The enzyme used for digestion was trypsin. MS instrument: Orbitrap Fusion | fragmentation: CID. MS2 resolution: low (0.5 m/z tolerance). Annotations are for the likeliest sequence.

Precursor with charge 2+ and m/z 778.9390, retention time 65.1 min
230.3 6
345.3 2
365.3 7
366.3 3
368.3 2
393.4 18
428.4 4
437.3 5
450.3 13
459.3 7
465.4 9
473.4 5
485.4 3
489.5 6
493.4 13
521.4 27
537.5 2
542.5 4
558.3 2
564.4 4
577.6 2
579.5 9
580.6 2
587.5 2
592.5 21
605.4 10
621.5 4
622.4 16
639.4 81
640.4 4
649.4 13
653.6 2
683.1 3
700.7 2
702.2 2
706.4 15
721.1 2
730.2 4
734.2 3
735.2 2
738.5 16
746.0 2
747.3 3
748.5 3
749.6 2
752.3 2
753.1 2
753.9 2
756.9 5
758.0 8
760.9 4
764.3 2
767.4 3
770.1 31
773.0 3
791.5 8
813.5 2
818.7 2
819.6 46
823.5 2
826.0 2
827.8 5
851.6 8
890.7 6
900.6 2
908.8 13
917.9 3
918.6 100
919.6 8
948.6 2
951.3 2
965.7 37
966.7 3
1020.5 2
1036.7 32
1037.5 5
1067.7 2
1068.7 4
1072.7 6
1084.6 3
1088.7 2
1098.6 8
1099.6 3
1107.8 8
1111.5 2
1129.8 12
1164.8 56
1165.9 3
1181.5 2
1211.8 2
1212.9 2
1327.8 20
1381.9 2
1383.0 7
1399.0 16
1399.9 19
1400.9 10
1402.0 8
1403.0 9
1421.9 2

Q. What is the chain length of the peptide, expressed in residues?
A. 15 residues in total.

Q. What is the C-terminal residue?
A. Residue: arginine (R).

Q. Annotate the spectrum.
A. 365.3 [a1], 393.4 [b1], 428.4 [y4], 450.3 [b2], 485.4 [y5], 493.4 [a3], 521.4 [b3], 542.5 [y6], 564.4 [a4], 592.5 [b4], 622.4 [y7-NH3], 639.4 [y7], 640.4 [y7 13C], 649.4 [b5], 706.4 [b6], 738.5 [y8], 770.1 [prec-H2O^2], 791.5 [a7], 819.6 [b7], 851.6 [y9], 908.8 [y10], 918.6 [b8], 919.6 [b8 13C], 948.6 [y11-NH3], 965.7 [y11], 966.7 [y11 13C], 1036.7 [y12], 1037.5 [y12 13C], 1072.7 [b10], 1107.8 [y13], 1129.8 [b11], 1164.8 [y14], 1165.9 [y14 13C]

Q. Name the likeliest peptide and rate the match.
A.
- [TMT6plex]-YGAAGGLVPGGPGVR	firm

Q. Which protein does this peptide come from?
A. Elastin (Eln, P54320), residues 372 to 386 (other genes whose proteins hold it: 1).

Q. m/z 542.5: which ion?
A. m/z 542.5 is identified as y6, representing the last 6 residues (GGPGVR), charge 1+.

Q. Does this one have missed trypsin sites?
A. None present.

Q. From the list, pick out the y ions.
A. y4, y5, y6, y7, y8, y9, y10, y11, y12, y13 and y14.